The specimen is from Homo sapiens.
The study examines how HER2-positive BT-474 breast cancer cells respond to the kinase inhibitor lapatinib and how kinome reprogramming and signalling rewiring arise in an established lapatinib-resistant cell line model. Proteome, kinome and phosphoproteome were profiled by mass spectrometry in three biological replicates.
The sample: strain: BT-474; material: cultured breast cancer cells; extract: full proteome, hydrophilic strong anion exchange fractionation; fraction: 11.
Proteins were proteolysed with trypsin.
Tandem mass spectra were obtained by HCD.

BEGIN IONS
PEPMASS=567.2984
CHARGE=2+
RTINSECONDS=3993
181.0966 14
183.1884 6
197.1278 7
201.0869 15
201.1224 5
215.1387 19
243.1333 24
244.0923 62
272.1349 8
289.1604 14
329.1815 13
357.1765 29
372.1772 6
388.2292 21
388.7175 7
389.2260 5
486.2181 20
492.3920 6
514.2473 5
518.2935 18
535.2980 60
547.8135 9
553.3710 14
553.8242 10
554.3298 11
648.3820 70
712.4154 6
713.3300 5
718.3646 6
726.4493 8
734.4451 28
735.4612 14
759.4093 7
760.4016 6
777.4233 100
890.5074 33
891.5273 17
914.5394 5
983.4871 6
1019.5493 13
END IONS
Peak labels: 289.16 y2 +NR; 388.23 y3 +V; 535.30 y4 +F; 648.38 y5 +L; 777.42 y6 +E; 890.51 y7 +I; 1019.55 y8 +E; 244.09 b2 +[+43.0058]-AE; 357.18 b3 +I; 486.22 b4 +E; 272.13 y2-NH3; 759.41 y6-H2O; 760.40 y6-NH3; 329.18 a3; 215.14 int. EI-CO; 243.13 int. EI; 372.18 int. EIE
Proposed peptide: [+43.0058]-AEIELFVNR [high]
Chemical formula: C50H80N14O16; Mass error: -4.8 ppm; Share of listed intensity explained: 69%; Bonds covered: 7 of 8; Protein: Transmembrane 9 superfamily member 2 (TM9SF2, Q99805); Measured neutral mass: 1132.582 Da; Order not fixed by the main ion series: N8-R9